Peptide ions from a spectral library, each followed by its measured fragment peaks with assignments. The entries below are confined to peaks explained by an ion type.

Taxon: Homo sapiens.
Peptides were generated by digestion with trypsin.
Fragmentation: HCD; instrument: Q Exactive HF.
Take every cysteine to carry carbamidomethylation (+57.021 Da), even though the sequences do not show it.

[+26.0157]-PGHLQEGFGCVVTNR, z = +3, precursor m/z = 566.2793
120.08	1.00 "immonium F"
489.28	0.96 "y4"
318.16	0.80 "b3"
588.34	0.59 "y5"
390.21	0.50 "y3"
373.18	0.43 "b7^2+"
805.40	0.42 "y7"
431.24	0.40 "b4"
745.36	0.38 "b7"
175.12	0.28 "y1"
133.04	0.28 "immonium C(cam)"
559.30	0.26 "b5"
748.37	0.22 "y6"
181.10	0.22 "b2"
280.15	0.20 "b5^2+"
688.34	0.19 "b6"
403.24	0.17 "a4"
272.13	0.13 "y2-NH3"
218.06	0.13 "internal GC"
290.16	0.13 "a3"
949.45	0.12 "b9"
344.67	0.12 "b6^2+"
232.11	0.12 "internal CV-CO"
177.10	0.09 "internal GF-CO"
289.16	0.08 "y2"
892.43	0.08 "b8"
864.43	0.08 "a8"
472.25	0.07 "y4-NH3"
158.09	0.07 "y1-NH3"
1009.49	0.07 "y9"
171.15	0.06 "internal VV-CO"
364.67	0.06 "b7-NH3^2+"
317.13	0.06 "internal GCV"
952.46	0.05 "y8"
260.11	0.05 "internal CV"
205.10	0.05 "internal GF"
1109.48	0.05 "b10"
216.10	0.05 "internal TN"
1081.48	0.04 "a10"
364.18	0.04 "b7-H2O^2+"
531.30	0.04 "a5"
471.27	0.04 "y4-H2O"
190.06	0.04 "internal GC-CO"
187.07	0.04 "internal EG"
153.10	0.04 "a2"
475.23	0.03 "b9^2+"
315.13	0.03 "internal QEG"
660.34	0.03 "a6"
199.14	0.03 "internal VV"
201.12	0.03 "internal VT"
728.33	0.03 "b7-NH3"
446.72	0.03 "b8^2+"
1138.53	0.03 "y10"
242.15	0.03 "internal LQ"
727.35	0.02 "b7-H2O"
173.13	0.02 "internal VT-CO"
731.35	0.02 "y6-NH3"
466.22	0.02 "b9-H2O^2+"
571.32	0.02 "y5-NH3"
336.16	0.02 "b6-NH3^2+"
365.13	0.02 "internal FGC"
788.37	0.02 "y7-NH3"
372.20	0.02 "y3-H2O"
258.11	0.02 "internal QE"
124.08	0.02 "b1"
Certainty: fairly high, 90%